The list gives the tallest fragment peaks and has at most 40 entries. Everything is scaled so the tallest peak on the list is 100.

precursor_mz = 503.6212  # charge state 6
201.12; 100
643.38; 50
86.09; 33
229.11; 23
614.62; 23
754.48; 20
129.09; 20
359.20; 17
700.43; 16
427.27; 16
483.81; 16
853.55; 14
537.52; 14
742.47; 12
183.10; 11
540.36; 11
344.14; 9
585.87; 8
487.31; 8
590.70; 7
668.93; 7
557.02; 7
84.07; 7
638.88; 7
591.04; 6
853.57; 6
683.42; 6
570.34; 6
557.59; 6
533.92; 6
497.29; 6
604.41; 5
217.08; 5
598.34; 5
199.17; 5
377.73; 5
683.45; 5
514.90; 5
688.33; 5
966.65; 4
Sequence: QTSAILQQHYGGDIPASVAELVALPGVGPK, probability 55%
Measured neutral mass: 3015.684 Da
Explained peaks: y4^2 201.12 | y5^2 229.11 | y11^2 540.36 | y14^2 668.93 | b7 742.47 | b10^2 585.87 | b13^2 700.43 | y1-18 129.09 | b8-17 853.55 | b11^2 or b6 614.62 | immonium L/I 86.09

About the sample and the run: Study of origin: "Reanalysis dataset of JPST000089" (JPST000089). The sample was taken from Homo sapiens. Sample details: strain: TIG-120; material: dermal fibroblast cells. The protease here was trypsin. The spectra were recorded on TripleTOF 5600. Fragment masses are of low resolution, good to about 0.5 m/z.